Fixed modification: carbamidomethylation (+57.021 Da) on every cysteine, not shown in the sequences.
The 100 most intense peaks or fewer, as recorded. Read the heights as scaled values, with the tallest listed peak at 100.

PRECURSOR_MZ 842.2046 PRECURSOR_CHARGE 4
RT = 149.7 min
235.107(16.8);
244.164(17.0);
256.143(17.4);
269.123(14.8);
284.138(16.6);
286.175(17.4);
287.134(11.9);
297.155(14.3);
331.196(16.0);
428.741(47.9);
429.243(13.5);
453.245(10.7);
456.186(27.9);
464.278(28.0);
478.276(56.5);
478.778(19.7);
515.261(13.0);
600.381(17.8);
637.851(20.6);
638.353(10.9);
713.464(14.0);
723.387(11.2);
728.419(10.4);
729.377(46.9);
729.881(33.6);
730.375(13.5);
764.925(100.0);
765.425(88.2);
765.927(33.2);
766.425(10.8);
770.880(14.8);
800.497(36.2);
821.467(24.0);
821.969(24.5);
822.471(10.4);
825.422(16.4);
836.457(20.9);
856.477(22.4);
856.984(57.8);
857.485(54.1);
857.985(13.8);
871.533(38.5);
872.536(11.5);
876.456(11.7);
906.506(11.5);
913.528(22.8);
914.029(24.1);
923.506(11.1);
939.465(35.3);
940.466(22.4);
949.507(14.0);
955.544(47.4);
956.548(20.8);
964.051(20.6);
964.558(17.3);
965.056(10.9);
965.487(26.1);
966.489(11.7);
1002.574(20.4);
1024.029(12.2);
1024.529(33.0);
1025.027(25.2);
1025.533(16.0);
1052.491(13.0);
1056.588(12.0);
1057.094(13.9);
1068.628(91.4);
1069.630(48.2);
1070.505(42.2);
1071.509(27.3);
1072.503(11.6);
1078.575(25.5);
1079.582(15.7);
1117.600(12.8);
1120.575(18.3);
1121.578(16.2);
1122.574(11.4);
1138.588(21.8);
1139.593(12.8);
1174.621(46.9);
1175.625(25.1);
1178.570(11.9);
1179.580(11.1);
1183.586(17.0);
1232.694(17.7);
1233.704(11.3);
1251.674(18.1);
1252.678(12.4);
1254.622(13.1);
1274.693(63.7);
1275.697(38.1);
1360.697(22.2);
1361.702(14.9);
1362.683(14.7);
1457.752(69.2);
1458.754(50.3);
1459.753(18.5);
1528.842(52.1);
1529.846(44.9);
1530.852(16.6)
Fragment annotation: [(949.51, "y8"), (1232.69, "y11 +GLI"), (1528.84, "y14 +PAQ"), (764.93, "y14 2+"), (821.47, "y15 2+ +L"), (856.98, "y16 2+ +A"), (913.53, "y17 2+ +I"), (964.05, "y18 2+ +T"), (1056.59, "y20 2+ +GQ"), (515.26, "b6"), (825.42, "b10"), (939.47, "b12 +GG"), (1070.51, "b13 +M"), (1183.59, "b14 +L"), (1254.62, "b15 +A"), (955.54, "y18-NH3 2+"), (1052.49, "b13-H2O"), (269.12, "int(GQT-H2O)"), (286.18, "int(TIA)"), (287.13, "int(GQT)"), (297.16, "int(PAQ)"), (765.43, "y14 2+ M+1"), (765.93, "y14 2+ M+2"), (766.43, "y14 2+ M+3"), (821.97, "y15 2+ M+1"), (822.47, "y15 2+ M+2"), (857.49, "y16 2+ M+1"), (857.99, "y16 2+ M+2"), (914.03, "y17 2+ M+1"), (940.47, "b12 M+1"), (964.56, "y18 2+ M+1"), (965.06, "y18 2+ M+2"), (1057.09, "y20 2+ M+1"), (1071.51, "b13 M+1"), (1233.70, "y11 M+1"), (1529.85, "y14 M+1"), (1530.85, "y14 M+2")]
Peptide matches: {"GPGFGVGGPVGGMLAGQTIALPAQGLIEFRDALAK": "90%"}
Modified residues: none
Elemental formula: C152H245N41O43S
Monoisotopic mass: 3364.7966 Da
Intensity explained: 40%
Bond coverage: 13 of 34
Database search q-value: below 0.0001
Protein: Purine rich element binding protein B (PURB, A0A671TQU0)
Protein positions: 159-193
Order taken from the database: G1-V6, G7-V10, G16-Q17, P22-Q24, G25-I27, E28-K35

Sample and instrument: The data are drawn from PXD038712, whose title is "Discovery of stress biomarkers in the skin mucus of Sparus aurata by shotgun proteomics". Sampled organism(s): Sparus aurata. Conditions of this sample: material: skin mucus; treatment: hypoxia. Digestion enzyme: trypsin. The spectra were recorded on Q Exactive.